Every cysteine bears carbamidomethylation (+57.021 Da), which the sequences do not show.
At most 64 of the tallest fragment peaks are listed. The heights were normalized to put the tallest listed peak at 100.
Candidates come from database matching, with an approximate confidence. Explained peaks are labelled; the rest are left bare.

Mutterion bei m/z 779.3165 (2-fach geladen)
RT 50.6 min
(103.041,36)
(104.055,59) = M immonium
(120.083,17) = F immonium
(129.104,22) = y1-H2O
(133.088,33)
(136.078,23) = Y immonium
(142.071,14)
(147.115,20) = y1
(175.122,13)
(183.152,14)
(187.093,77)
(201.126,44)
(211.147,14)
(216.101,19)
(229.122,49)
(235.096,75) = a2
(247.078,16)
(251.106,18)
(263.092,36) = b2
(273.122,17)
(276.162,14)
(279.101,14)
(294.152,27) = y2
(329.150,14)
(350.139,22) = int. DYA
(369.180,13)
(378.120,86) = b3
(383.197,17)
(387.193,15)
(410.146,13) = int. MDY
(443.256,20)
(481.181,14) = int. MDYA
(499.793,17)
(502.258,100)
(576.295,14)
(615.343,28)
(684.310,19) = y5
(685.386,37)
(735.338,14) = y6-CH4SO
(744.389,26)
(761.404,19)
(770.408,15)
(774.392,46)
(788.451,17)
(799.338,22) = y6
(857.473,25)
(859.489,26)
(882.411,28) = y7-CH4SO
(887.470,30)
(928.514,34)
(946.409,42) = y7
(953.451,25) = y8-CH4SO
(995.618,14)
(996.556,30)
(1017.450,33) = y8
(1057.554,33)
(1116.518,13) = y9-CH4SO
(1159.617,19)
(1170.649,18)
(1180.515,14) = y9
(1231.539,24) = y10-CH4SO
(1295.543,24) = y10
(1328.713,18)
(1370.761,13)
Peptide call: MMDYAFDNFEM[Oxidation]K
Est. probability: 99%
Mods: oxidation on M11
Theoretical neutral mass: 1556.5986 Da
Matched intensity: 39%
Bond coverage: 8 of 11
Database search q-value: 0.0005
Protein: serine-type D-Ala-D-Ala carboxypeptidase (CKN69_02330, A0A2R8A463)
Protein positions: 305-316
Species: Carnobacterium divergens
Neutral mass: 1556.618 Da
Probably co-isolated: VEGTLEAIELPEEK (2+), giving b2 229.122, b4 387.193, y4 502.258, y5 615.343, y6 744.389, y7 857.473, y8 928.514, y9 1057.554, y10 1170.649, y12 1328.713

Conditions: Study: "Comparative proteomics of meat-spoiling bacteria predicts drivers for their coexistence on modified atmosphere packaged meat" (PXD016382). Enzymatic digestion was performed using trypsin. Fragmentation by HCD; spectra measured on Q Exactive HF-X.